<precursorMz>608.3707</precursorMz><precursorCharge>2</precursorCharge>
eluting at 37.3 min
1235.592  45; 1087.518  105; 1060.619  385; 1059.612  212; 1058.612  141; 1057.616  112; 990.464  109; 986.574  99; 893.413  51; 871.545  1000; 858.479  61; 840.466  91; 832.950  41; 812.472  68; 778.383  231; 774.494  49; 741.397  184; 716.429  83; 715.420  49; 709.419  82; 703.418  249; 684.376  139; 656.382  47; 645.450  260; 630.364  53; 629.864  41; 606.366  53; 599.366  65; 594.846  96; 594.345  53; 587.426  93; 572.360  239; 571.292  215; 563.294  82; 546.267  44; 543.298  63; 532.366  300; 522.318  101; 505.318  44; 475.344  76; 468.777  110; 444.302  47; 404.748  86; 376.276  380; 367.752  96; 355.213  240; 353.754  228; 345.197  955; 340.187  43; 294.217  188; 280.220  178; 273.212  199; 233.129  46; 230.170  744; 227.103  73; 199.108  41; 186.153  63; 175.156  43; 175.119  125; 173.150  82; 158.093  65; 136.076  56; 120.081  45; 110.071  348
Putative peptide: [TMT6plex]-DPELGVK[TMT6plex] (almost certain)
PTMs: a TMT 6/10/11-plex tag on the N-terminus and a TMT 6/10/11-plex tag on K7 | Formula: C49[13C]8H96N10[15N]2O16 | Theoretical neutral mass: 1214.7276 Da | Precursor error: -0.6 ppm | Source protein: Elongation factor Tu, mitochondrial (Tufm, Q8BFR5) | Residues: 228-234 | Measured neutral mass: 1214.727 Da
Matched peaks: {"230.170": "whole tag", "340.187": "internal-PEL", "345.197": "b1", "376.276": "y1", "475.344": "y2", "532.366": "y3", "543.298": "a3", "571.292": "b3", "599.366": "precursor-H2O²⁺", "645.450": "y4", "656.382": "a4", "684.376": "b4", "741.397": "b5", "774.494": "y5", "812.472": "a6", "840.466": "b6", "871.545": "y6"}
Probably mixed in: [TMT6plex]-K[TMT6plex]FPPDGSAPYGAR (3+), giving y1 175.119, y5 563.294, y8 778.383, y9 893.413, y10 990.464, y11 1087.518

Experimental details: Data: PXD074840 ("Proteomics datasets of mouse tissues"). The sample was obtained from Mus musculus. Digestion: trypsin. The fragmentation method was HCD, and the measurements were made on Orbitrap Exploris 240.